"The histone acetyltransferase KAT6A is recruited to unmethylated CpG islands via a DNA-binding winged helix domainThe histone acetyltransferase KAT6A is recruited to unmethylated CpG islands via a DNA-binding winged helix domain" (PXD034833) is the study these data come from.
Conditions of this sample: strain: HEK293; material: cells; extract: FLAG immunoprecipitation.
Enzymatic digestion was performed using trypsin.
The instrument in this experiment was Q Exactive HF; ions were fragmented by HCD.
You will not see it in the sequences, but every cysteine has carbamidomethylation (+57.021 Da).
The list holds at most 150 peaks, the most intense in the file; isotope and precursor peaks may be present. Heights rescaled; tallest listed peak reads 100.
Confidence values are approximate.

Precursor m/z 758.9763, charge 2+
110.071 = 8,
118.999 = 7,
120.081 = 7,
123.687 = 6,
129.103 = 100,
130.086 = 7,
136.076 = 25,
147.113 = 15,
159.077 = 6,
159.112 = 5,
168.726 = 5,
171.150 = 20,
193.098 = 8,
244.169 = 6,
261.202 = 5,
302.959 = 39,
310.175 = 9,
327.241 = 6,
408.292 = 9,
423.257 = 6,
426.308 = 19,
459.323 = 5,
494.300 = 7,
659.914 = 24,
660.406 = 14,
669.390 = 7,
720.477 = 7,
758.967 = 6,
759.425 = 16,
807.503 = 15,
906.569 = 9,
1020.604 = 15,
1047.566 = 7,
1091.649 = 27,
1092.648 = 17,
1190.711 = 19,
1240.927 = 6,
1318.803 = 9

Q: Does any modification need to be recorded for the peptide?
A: The answer is no.

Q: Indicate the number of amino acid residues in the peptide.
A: 14 residues.

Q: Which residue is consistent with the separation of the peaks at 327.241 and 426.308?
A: Measured gap 99.067 versus residue mass 99.068: a match to valine (V).

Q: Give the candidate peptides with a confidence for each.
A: VVKVANVSLLALYK
Assignment confidence: 99%
Close rivals: -

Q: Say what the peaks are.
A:
mz,ion
147.113,y1
310.175,y2
423.257,y3
494.300,y4
720.477,y6
807.503,y7
906.569,y8
1020.604,y9
1091.649,y10
1190.711,y11
1318.803,y12
659.914,y12^2
327.241,b3
426.308,b4
129.103,y1-H2O
130.086,y1-NH3
408.292,b4-H2O
171.150,a2
136.076,imm(Y)
1092.648,y10+i

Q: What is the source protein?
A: Small ribosomal subunit protein uS12 (RPS23, P62266), residues 122 to 135.

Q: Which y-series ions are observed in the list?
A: y1, y2, y3, y4, y6, y7, y8, y9, y10, y11 and y12.

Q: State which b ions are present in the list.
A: b3 and b4.

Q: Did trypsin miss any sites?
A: 1 (after K3).